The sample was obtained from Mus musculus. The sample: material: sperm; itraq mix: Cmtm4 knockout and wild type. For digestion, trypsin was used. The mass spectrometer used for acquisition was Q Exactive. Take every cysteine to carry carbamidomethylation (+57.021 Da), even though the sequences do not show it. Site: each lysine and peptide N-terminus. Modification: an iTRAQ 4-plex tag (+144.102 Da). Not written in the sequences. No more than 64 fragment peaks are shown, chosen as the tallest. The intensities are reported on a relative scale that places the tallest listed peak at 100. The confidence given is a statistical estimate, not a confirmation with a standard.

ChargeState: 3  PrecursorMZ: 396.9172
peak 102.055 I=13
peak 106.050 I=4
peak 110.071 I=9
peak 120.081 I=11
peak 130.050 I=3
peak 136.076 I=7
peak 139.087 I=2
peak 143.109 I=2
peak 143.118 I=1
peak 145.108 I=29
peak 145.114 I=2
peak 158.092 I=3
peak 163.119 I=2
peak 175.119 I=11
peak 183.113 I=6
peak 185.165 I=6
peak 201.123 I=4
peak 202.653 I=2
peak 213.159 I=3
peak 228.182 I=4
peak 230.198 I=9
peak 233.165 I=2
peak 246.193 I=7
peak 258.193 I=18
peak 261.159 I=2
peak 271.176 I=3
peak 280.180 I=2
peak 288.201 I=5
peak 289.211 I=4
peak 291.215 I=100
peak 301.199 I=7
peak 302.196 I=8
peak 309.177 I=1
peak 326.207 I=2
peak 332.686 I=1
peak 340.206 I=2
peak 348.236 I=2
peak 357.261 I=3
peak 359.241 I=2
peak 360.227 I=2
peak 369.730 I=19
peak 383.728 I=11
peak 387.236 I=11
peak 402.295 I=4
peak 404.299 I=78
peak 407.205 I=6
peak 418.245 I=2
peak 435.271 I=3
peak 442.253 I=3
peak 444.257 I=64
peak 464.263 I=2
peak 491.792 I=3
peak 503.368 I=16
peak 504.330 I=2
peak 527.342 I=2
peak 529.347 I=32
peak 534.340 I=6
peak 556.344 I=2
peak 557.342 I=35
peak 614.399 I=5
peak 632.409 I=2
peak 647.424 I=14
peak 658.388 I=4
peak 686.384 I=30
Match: IEGLEVLK (0.99)
PTMs: only the fixed ones
Elemental formula: C49[13C]6H97N11[15N]2O15
Precursor error: -6.0 ppm
Matched intensity: 70%
Backbone bonds with an ion: 7 of 7
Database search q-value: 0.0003
Source protein: Protein phosphatase 1 regulatory subunit 7 (Ppp1r7, Q3UM45)
Position in protein: 92-99
Protein's organism: Mus musculus
Order not fixed by the main ion series: none
Peak identities:
peak 102.055 I=13 imm(E)
peak 106.050 I=4 ?
peak 110.071 I=9 ?
peak 120.081 I=11 ?
peak 130.050 I=3 ?
peak 136.076 I=7 ?
peak 139.087 I=2 ?
peak 143.109 I=2 ?
peak 143.118 I=1 ?
peak 145.108 I=29 intact tag
peak 145.114 I=2 ?
peak 158.092 I=3 ?
peak 163.119 I=2 ?
peak 175.119 I=11 ?
peak 183.113 I=6 ?
peak 185.165 I=6 int VL-28
peak 201.123 I=4 ?
peak 202.653 I=2 y2(2+)
peak 213.159 I=3 int VL
peak 228.182 I=4 ?
peak 230.198 I=9 a1
peak 233.165 I=2 ?
peak 246.193 I=7 ?
peak 258.193 I=18 b1
peak 261.159 I=2 ?
peak 271.176 I=3 ?
peak 280.180 I=2 ?
peak 288.201 I=5 ?
peak 289.211 I=4 ?
peak 291.215 I=100 y1
peak 301.199 I=7 ?
peak 302.196 I=8 ?
peak 309.177 I=1 ?
peak 326.207 I=2 ?
peak 332.686 I=1 ?
peak 340.206 I=2 ?
peak 348.236 I=2 ?
peak 357.261 I=3 ?
peak 359.241 I=2 a2
peak 360.227 I=2 ?
peak 369.730 I=19 ?
peak 383.728 I=11 ?
peak 387.236 I=11 b2
peak 402.295 I=4 ?
peak 404.299 I=78 y2
peak 407.205 I=6 ?
peak 418.245 I=2 ?
peak 435.271 I=3 ?
peak 442.253 I=3 ?
peak 444.257 I=64 b3
peak 464.263 I=2 ?
peak 491.792 I=3 ?
peak 503.368 I=16 y3
peak 504.330 I=2 ?
peak 527.342 I=2 ?
peak 529.347 I=32 a4
peak 534.340 I=6 ?
peak 556.344 I=2 ?
peak 557.342 I=35 b4
peak 614.399 I=5 y4-18
peak 632.409 I=2 y4
peak 647.424 I=14 ?
peak 658.388 I=4 a5
peak 686.384 I=30 b5